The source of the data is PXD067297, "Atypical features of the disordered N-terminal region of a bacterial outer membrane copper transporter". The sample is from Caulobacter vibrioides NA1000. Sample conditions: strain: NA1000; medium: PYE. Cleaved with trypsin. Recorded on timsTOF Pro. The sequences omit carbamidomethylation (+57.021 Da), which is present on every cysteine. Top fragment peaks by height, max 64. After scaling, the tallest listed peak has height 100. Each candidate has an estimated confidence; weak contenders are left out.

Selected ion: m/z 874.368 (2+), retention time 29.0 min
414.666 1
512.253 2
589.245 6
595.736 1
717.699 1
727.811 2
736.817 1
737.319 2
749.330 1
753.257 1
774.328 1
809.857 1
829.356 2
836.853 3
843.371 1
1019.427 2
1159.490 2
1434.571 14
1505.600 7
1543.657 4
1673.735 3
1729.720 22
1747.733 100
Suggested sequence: ELAPEAPAAEAAPESAEG plus a calcium ion in place of two protons (+37.947 Da), site not determined - uncertain, 40%
Assignments:
414.666 1 none
512.253 2 none
589.245 6 y6
595.736 1 none
717.699 1 none
727.811 2 none
736.817 1 none
737.319 2 none
749.330 1 none
753.257 1 none
774.328 1 none
809.857 1 none
829.356 2 none
836.853 3 none
843.371 1 none
1019.427 2 none
1159.490 2 b12
1434.571 14 y15
1505.600 7 y16
1543.657 4 b16
1673.735 3 none
1729.720 22 none
1747.733 100 prec